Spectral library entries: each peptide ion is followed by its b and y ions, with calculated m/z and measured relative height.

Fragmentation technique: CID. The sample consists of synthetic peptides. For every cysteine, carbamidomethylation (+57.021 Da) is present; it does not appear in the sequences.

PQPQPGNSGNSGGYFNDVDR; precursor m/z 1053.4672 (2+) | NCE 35
Masse 323.171 Int. 1 "b3"
Masse 389.214 Int. 2 "y3"
Masse 451.230 Int. 2 "b4"
Masse 504.241 Int. 1 "y4"
Masse 548.283 Int. 1 "b5"
Masse 565.249 Int. 1 "y10++"
Masse 605.304 Int. 1 "b6"
Masse 618.284 Int. 3 "y5"
Masse 622.271 Int. 1 "y11++"
Masse 694.297 Int. 1 "y13++"
Masse 719.347 Int. 1 "b7"
Masse 751.319 Int. 1 "y14++"
Masse 765.353 Int. 3 "y6"
Masse 806.379 Int. 1 "b8"
Masse 828.356 Int. 37 "y16++"
Masse 863.401 Int. 1 "b9"
Masse 892.385 Int. 1 "y17++"
Masse 928.416 Int. 1 "y7"
Masse 940.912 Int. 100 "y18++"
Masse 977.444 Int. 1 "b10"
Masse 985.437 Int. 2 "y8"
Masse 1004.941 Int. 2 "y19++"
Masse 1042.459 Int. 2 "y9"
Masse 1121.497 Int. 1 "b12"
Masse 1129.491 Int. 2 "y10"
Masse 1178.518 Int. 1 "b13"
Masse 1243.534 Int. 1 "y11"
Masse 1300.555 Int. 3 "y12"
Masse 1341.582 Int. 1 "b14"
Masse 1387.587 Int. 3 "y13"
Masse 1488.650 Int. 1 "b15"
Masse 1501.630 Int. 1 "y14"
Masse 1558.652 Int. 1 "y15"
Masse 1602.693 Int. 1 "b16"
Masse 1655.704 Int. 25 "y16"
Masse 1717.720 Int. 2 "b17"
Masse 1783.763 Int. 1 "y17"
Masse 1816.789 Int. 1 "b18"
Masse 1880.816 Int. 6 "y18"
Masse 1931.815 Int. 3 "b19"

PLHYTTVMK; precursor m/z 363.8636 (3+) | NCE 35
Masse 147.113 Int. 27 "y1"
Masse 174.605 Int. 5 "b3++"
Masse 189.114 Int. 2 "y3++"
Masse 211.144 Int. 2 "b2"
Masse 239.638 Int. 7 "y4++"
Masse 256.137 Int. 11 "b4++"
Masse 278.153 Int. 23 "y2"
Masse 290.162 Int. 5 "y5++"
Masse 306.661 Int. 63 "b5++"
Masse 348.203 Int. 74 "b3"
Masse 357.184 Int. 14 "b6++"
Masse 371.694 Int. 13 "y6++"
Masse 377.222 Int. 24 "y3"
Masse 406.719 Int. 16 "b7++"
Masse 440.223 Int. 9 "y7++"
Masse 472.239 Int. 16 "b8++"
Masse 478.269 Int. 100 "y4"
Masse 496.765 Int. 57 "y8++"
Masse 511.266 Int. 11 "b4"
Masse 579.317 Int. 39 "y5"
Masse 612.314 Int. 15 "b5"
Masse 713.362 Int. 8 "b6"
Masse 742.380 Int. 8 "y6"
Masse 812.430 Int. 21 "b7"

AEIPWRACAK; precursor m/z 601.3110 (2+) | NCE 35
Masse 201.087 Int. 11 "b2"
Masse 218.150 Int. 2 "y2"
Masse 303.163 Int. 1 "y5++"
Masse 314.171 Int. 3 "b3"
Masse 378.181 Int. 2 "y3"
Masse 396.203 Int. 1 "y6++"
Masse 411.224 Int. 1 "b4"
Masse 444.729 Int. 86 "y7++"
Masse 449.218 Int. 5 "y4"
Masse 492.740 Int. 4 "b8++"
Masse 501.271 Int. 100 "y8++"
Masse 528.258 Int. 2 "b9++"
Masse 565.792 Int. 3 "y9++"
Masse 605.319 Int. 1 "y5"
Masse 753.404 Int. 3 "b6"
Masse 791.398 Int. 5 "y6"
Masse 824.441 Int. 2 "b7"
Masse 888.451 Int. 72 "y7"
Masse 984.472 Int. 5 "b8"
Masse 1001.535 Int. 4 "y8"
Masse 1055.509 Int. 10 "b9"